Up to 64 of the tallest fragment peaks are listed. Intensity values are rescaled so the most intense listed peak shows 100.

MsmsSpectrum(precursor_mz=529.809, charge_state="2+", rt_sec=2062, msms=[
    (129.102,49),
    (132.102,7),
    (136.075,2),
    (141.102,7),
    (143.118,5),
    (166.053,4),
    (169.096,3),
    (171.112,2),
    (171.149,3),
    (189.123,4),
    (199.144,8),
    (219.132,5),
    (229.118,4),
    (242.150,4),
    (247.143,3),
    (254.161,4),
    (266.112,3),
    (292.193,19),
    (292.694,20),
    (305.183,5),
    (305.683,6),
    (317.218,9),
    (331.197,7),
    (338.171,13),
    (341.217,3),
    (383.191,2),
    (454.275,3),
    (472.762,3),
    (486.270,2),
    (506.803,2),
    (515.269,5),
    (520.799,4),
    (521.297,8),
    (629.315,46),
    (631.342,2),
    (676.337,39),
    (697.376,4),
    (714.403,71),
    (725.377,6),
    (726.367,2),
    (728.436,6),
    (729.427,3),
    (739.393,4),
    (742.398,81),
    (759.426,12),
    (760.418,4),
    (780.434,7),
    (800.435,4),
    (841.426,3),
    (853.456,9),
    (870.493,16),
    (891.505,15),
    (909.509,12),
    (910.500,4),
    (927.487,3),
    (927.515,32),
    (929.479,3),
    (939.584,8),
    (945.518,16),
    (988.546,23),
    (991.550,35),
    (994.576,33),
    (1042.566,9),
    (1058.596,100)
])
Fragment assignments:
y1: 132.10
y2-H2O: 171.11
y2: 189.12
b2: 254.16
y3: 317.22
b4: 515.27
parent-H2O^2+: 520.80
parent-NH3^2+: 521.30
b5: 629.32
a6: 714.40
b6-NH3: 725.38
b6: 742.40
b7: 870.49
b8-H2O: 909.51
b8: 927.52
Sequence: RPNFNIKGI - high
Formula: C48H79N15O12; Monoisotopic mass: 1057.6033 Da; Bond coverage: 6 of 8; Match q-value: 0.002; Source protein: Large ribosomal subunit protein bL19m (MRPL19, P49406); Location: 235-243; Residues whose order the peaks leave open: R1-P2, N3-F4

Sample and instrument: The sample derives from Homo sapiens. Sample details: strain: C1R.B*07:02; material: B-lymphoblastoid cells; genotype: transfected with HLA-B*07:02; treatment: uninfected; extract: HLA class I peptides immunopurified with W6/32 antibody; fraction: pool 8. Data were acquired on peptides that had not been treated with a protease. Instrument: Q Exactive.